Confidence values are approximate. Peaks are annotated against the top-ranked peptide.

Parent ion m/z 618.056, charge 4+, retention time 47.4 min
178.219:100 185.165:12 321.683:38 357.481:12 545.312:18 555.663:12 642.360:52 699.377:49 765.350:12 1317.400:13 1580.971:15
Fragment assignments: 545.312 [y5+] | 642.360 [y6+ +P] | 321.683 [y6++] | 699.377 [y7+ +G] | 185.165 [a2+]
Candidate peptides:
  VLQHYQESDK[+114.0429]GEELGPGNVQK	tentative, 60%
  another sequence or form	tentative, 40%

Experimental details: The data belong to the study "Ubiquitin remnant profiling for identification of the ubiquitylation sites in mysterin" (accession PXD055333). Species sampled: Homo sapiens. Enzyme used for proteolysis: trypsin. MS2 spectra: HCD, acquired on Orbitrap Fusion Lumos.